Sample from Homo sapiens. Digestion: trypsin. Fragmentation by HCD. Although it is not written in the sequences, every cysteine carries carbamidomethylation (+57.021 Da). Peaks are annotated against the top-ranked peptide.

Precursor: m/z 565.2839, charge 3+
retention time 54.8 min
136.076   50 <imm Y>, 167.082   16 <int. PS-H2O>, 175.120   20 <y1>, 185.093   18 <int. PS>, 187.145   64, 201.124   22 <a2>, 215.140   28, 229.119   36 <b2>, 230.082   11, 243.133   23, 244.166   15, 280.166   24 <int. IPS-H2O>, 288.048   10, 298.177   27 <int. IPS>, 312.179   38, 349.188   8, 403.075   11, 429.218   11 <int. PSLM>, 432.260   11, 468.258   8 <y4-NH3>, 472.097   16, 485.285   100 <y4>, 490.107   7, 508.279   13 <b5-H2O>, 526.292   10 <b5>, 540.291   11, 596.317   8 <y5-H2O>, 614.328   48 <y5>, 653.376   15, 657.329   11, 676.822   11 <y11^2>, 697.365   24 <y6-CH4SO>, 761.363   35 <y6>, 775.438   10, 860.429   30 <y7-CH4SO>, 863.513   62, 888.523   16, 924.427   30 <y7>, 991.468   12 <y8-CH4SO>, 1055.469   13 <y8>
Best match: IDIPSLMYM(ox)EPNVR
ID confidence: 0.99
Modifications: oxidation on M9
Formula: C74H120N18O23S2
Monoisotopic mass: 1692.8215 Da
Precursor mass error: +4.9 ppm
Share of listed intensity explained: 61%
Cleavages seen: 9 of 13
Source protein: Hydroperoxide isomerase ALOXE3 (ALOXE3, Q9BYJ1)